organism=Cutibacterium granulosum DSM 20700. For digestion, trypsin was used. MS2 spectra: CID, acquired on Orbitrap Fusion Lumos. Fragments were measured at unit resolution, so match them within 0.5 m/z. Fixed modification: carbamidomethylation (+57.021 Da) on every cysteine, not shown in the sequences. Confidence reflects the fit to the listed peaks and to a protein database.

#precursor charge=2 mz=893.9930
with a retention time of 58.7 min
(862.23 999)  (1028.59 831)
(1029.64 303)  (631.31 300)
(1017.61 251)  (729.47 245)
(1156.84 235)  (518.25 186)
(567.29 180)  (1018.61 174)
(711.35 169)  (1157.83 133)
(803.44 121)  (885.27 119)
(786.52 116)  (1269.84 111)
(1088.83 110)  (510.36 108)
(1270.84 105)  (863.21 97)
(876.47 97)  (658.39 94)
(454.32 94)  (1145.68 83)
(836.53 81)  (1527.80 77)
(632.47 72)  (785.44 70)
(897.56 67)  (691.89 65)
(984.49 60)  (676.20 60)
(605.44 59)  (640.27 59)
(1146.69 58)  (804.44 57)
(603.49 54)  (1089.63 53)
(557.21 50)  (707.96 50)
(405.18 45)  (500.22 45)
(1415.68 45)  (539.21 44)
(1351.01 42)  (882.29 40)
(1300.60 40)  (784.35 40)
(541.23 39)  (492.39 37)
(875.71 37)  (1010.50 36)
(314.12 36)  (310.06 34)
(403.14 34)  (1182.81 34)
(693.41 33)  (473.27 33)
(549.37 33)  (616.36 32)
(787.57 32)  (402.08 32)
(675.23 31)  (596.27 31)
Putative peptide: DM(ox)AALLKPQPAFDIIK (confidence 99%)
Modified residues: oxidation on M2 | Formula: C82H135N19O23S | Bonds covered: 7 of 15 | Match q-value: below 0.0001 | Taxon: Cutibacterium granulosum | Precursor neutral mass: 1785.971 Da | Order not shown by the fragments: M2-A4, P8-Q9, P10-I14, I15-K16
Fragment ions: 803.44: y7 | 1028.59: y9 | 1156.84: y10 | 1269.84: y11 | 691.89: y12 2+ | 836.53: y15 2+ | 405.18: b4 | 518.25: b5 | 631.31: b6 | 984.49: b9 | 1527.80: b14 | 785.44: y7-H2O | 786.52: y7-NH3 | 1010.50: y9-H2O | 500.22: b5-H2O | 885.27: parent-H2O 2+ | 632.47: b6 M+1 | 787.57: y7-NH3 M+1 | 804.44: y7 M+1 | 1029.64: y9 M+1 | 1157.83: y10 M+1 | 1270.84: y11 M+1